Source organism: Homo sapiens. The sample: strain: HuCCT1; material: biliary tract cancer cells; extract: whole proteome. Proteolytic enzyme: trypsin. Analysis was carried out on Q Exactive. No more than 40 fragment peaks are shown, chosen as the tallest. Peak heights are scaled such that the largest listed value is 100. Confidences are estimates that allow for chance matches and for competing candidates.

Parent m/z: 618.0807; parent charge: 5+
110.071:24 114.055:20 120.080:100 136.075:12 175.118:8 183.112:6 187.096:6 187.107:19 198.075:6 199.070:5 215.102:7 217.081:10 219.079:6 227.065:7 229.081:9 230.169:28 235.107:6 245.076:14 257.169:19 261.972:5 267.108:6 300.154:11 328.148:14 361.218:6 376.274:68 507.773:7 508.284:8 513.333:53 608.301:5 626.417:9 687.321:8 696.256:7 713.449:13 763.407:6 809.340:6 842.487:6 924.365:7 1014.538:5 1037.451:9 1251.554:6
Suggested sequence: [Acetyl]-ADVLDLHEAGGEDFAMDEDGDESIHK[TMT6plex], probable, 90%
Modified residues: acetylation on the N-terminus and a TMT 6/10/11-plex tag on K26; Formula: C127[13C]4H197N32[15N]O51S; Monoisotopic mass: 3085.3661 Da; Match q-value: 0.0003; Protein: RNA-binding protein 8A (RBM8A, Q9Y5S9); Position in protein: 2-27; Organism: Homo sapiens; Precursor neutral mass: 3085.367 Da; Order not fixed by the main ion series: L4-M16, D17-D19, G20-D21
Peak identities: 110.071 immonium H, 114.055 b1, 120.080 immonium F, 187.107 internal DV-CO, 199.070 internal ES-H2O, 215.102 internal DV, 217.081 internal ES, 227.065 internal ED-H2O, 229.081 b2, 230.169 tag ion, 245.076 internal ED, 257.169 y2^2, 267.108 internal HE, 300.154 a3, 328.148 b3, 376.274 y1, 507.773 y7^2, 513.333 y2, 626.417 y3, 687.321 y10^2, 713.449 y4, 842.487 y5, 1014.538 y7